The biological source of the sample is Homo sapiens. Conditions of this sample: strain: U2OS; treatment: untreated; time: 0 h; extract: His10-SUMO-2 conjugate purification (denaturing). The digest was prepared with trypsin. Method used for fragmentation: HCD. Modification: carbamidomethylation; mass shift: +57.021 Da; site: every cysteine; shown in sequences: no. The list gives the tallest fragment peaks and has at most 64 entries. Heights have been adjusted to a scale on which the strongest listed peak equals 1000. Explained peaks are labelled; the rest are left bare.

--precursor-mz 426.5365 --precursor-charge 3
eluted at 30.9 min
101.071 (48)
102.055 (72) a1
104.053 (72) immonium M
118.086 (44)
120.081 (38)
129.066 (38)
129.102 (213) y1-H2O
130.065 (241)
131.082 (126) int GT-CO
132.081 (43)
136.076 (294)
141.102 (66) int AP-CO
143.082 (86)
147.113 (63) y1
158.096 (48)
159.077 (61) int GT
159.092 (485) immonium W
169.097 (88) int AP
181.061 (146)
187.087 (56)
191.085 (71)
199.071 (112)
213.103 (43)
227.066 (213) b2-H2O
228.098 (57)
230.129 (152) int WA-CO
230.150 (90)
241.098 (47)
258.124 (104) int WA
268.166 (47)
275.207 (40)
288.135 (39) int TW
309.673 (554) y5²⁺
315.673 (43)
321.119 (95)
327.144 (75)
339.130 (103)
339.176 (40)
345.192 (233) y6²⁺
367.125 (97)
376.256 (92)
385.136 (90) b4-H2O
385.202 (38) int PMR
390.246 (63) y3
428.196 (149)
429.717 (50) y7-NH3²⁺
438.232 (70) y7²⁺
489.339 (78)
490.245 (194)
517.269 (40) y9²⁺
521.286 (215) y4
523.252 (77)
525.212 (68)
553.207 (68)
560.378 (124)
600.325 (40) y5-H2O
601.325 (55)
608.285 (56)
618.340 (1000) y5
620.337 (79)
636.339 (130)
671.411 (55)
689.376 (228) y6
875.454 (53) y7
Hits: {"EDGTWAPMRSK": "99%"}
Mods: none
Chemical formula: C54H84N16O18S
Precursor error: +0.5 ppm
Bond coverage: 7 of 10
Observed mass: 1276.588 Da
Order not shown by the fragments: E1-D2, G3-T4, R9-S10